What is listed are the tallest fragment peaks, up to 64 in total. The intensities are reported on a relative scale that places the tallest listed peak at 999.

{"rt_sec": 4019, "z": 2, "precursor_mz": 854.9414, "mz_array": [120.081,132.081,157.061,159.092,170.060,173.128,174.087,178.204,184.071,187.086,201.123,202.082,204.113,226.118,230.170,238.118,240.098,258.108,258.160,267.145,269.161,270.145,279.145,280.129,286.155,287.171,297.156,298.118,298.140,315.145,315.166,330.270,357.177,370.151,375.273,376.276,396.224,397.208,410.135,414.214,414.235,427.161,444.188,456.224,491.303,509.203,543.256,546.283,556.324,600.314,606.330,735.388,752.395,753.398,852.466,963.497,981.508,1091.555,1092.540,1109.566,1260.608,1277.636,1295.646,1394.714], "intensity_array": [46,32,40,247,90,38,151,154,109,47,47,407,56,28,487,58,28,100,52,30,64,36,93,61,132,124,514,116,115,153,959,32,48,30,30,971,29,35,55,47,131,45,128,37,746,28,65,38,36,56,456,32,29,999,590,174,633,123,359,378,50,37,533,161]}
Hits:
1. NSIVWQEVFDDK[+229.1629]	99%
Explained intensity: 89%
Backbone bonds with an ion: 10 of 11
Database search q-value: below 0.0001
Taxon: Mus musculus
Residues whose order the peaks leave open: N1-S2
What each peak is: Imm-F (120.081); Imm-W (159.092); int. SI-CO (173.128); a2 (174.087); b2-H2O (184.071); int. SI (201.123); b2 (202.082); tag ion (230.170); int. QE-H2O (240.098); int. QE (258.108); int. VW-CO (258.160); int. VW (286.155); a3 (287.171); b3-H2O (297.156); b3-NH3 (298.140); int. WQ (315.145); b3 (315.166); int. QEV (357.177); y1 (376.276); b4-H2O (396.224); b4-NH3 (397.208); int. VWQ (414.214); b4 (414.235); int. WQE (444.188); y2 (491.303); int. VWQE (543.256); y7-H2O^2 (546.283); b5 (600.314); y3 (606.330); y4-H2O (735.388); y4 (753.398); y5 (852.466); y6-H2O (963.497); y6 (981.508); y7-H2O (1091.555); y7-NH3 (1092.540); y7 (1109.566); y8-H2O (1277.636); y8 (1295.646); y9 (1394.714)

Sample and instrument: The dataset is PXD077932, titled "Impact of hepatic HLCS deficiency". The sample originates from Mus musculus. Digested with trypsin. The instrument was Orbitrap Fusion Lumos, and the fragmentation method was HCD.